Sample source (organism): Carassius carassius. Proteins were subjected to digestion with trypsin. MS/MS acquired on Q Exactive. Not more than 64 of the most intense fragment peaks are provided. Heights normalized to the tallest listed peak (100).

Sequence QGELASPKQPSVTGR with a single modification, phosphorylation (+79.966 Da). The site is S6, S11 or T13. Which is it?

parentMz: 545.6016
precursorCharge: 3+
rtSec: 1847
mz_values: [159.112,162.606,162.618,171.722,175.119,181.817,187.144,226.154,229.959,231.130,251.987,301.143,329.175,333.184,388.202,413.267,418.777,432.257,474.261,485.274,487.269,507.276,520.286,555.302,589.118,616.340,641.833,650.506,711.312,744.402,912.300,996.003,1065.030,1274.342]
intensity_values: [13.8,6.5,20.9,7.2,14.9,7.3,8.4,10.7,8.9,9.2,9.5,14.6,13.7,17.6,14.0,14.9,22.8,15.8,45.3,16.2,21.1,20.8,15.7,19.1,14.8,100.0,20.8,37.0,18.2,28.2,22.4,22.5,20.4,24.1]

Modification at S6 explains y9(2+) at 485.274, y6 at 616.340 and y7 at 744.402; modification at S11 does not. Checked against y3 at 333.184, y6 at 616.340 and y7 at 744.402: S6 fits, no fit for T13. The modified residue is S6: QGELAS[Phospho]PKQPSVTGR.

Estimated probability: 0.99
Peak annotations: 175.12 (y1), 333.18 (y3), 432.26 (y4), 616.34 (y6), 744.40 (y7), 485.27 (y9(2+)), 555.30 (y11-98(2+))